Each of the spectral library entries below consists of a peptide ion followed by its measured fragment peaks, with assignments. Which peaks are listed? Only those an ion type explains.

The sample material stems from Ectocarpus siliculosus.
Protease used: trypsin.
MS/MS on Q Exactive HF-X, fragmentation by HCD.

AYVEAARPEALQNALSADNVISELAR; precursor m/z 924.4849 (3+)
(1174.605, 100) = y11
(1087.568, 46) = y10
(742.877, 45) = b14++
(688.399, 40) = y6
(1287.691, 39) = y12
(1016.537, 37) = y9
(761.394, 34) = b7
(235.107, 30) = b2
(575.314, 30) = y5
(1171.612, 27) = b11
(207.113, 23) = a2
(901.512, 23) = y8
(1299.673, 20) = b12
(1058.526, 20) = b10
(707.359, 18) = b13++
(1042.515, 13) = b20++
(987.492, 12) = b9
(1484.750, 12) = b14
(1269.676, 12) = y12-H2O
(1472.771, 11) = y14
(650.337, 11) = b12++
(1219.645, 11) = y23++
(787.471, 11) = y7
(334.176, 11) = b3
(1157.581, 10) = y11-NH3
(359.239, 9) = y3
(1156.591, 9) = y11-H2O
(1358.740, 9) = y13
Match confidence: almost certain, 99%

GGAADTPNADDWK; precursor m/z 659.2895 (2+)
(186.088, 100) = b3
(147.113, 99) = y1
(845.382, 91) = y7
(129.103, 80) = y1-H2O
(130.087, 44) = y1-NH3
(1061.456, 33) = y9
(333.193, 30) = y2
(946.427, 29) = y8
(229.131, 23) = a4
(513.193, 22) = internal PNADD
(257.125, 19) = b4
(423.192, 14) = y7++
(473.200, 13) = b6
(563.247, 13) = y4
(455.190, 13) = b6-H2O
Match confidence: almost certain, 99%

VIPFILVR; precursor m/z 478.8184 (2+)
(86.097, 100) = imm. L/I
(185.165, 81) = a2
(70.066, 80) = imm. P
(372.742, 69) = y6++
(72.082, 59) = imm. V
(744.477, 56) = y6
(500.356, 47) = y4
(217.134, 42) = internal PF-CO
(647.425, 32) = y5
(245.129, 29) = internal PF
(213.160, 20) = b2
(387.273, 17) = y3
(175.119, 16) = y1
(120.081, 12) = imm. F
(358.212, 9) = internal IPF
(324.217, 8) = y5++
Match confidence: almost certain, 98%

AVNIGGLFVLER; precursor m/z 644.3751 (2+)
(890.508, 100) = y8
(285.155, 69) = b3
(143.118, 46) = a2
(200.139, 44) = internal NI-CO
(171.113, 41) = b2
(120.081, 33) = imm. F
(175.119, 28) = y1
(833.490, 20) = y7
(1117.640, 20) = y10
(1003.595, 19) = y9
(663.383, 16) = y5
(228.134, 14) = internal NI
(102.055, 9) = imm. E
(214.119, 9) = internal VN
(417.251, 8) = internal GLFV
(516.313, 5) = y4
Match confidence: almost certain, 99%